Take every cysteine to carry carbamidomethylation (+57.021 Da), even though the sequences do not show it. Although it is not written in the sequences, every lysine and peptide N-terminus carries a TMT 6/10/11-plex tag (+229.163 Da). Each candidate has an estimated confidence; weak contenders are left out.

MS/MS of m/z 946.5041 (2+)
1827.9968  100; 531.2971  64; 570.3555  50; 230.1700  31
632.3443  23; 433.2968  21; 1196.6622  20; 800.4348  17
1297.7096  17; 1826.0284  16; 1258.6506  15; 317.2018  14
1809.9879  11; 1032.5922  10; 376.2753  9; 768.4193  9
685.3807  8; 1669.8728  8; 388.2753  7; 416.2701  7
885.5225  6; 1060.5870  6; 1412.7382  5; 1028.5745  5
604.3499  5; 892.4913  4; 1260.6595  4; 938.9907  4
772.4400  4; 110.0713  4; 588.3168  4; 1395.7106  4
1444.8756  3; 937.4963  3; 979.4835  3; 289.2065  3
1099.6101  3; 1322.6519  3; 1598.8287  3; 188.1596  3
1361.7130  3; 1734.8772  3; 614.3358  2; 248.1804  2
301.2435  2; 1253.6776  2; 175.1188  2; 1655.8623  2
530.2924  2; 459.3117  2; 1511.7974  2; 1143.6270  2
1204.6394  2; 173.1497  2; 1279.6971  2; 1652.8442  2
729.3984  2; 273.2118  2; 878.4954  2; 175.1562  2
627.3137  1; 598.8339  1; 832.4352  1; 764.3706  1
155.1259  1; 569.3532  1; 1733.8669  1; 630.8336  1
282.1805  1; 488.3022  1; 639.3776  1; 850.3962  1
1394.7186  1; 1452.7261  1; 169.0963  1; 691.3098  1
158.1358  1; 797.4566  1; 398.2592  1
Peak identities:
  376.2753 y1 +K
  433.2968 y2 +G
  570.3555 y3 +H
  685.3807 y4 +D
  979.4835 y6 +FM(+15.99)
  1260.6595 y9 +PAI
  630.8336 y9++
  1361.7130 y10 +T
  317.2018 b1 +S
  416.2701 b2 +V
  531.2971 b3 +D
  632.3443 b4 +T
  729.3984 b5 +P
  800.4348 b6 +A
  1060.5870 b8 +IF
  1322.6519 b10 +M(+15.99)D
  768.4193 y5-CH4SO
  1028.5745 y7-CH4SO
  1099.6101 y8-CH4SO
  1196.6622 y9-CH4SO
  598.8339 y9-CH4SO++
  1297.7096 y10-CH4SO
  1412.7382 y11-CH4SO
  1511.7974 y12-CH4SO
  398.2592 b2-H2O
  614.3358 b4-H2O
  1143.6270 b9-CH4SO
  1258.6506 b10-CH4SO
  1395.7106 b11-CH4SO
  1452.7261 b12-CH4SO
  289.2065 a1
  388.2753 a2
  604.3499 a4
  772.4400 a6
  1032.5922 a8
  937.4963 parent-H2O++
  169.0963 int PA
  282.1805 int PAI
  691.3098 int PAIFM(+15.99)D
  110.0713 immonium H
  230.1700 tag ion
Peptide: SVDTPAIFM(+15.99)DHGK - high
Chemical formula: C78[13C]8H136N18[15N]2O25S
Monoisotopic mass: 1890.9915 Da
Precursor error: +1.1 ppm
Intensity explained: 65%
Cleavages seen: 12 of 12
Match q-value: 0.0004
Stretches of unproven order: none

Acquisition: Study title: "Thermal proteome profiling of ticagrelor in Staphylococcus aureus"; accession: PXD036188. Sample organism: Staphylococcus aureus. Cells or lysate treated with ticagrelor doses, heated across a temperature range; soluble protein collected, processed by modified SP3, trypsin-digested, TMT-labelled, analysed by shotgun LC-MS/MS on a Q Exactive Orbitrap. The sample: tmt mix: ticagrelor doses and temperatures (2D thermal proteome profiling). Proteolysis: trypsin. Analysis was carried out on Q Exactive.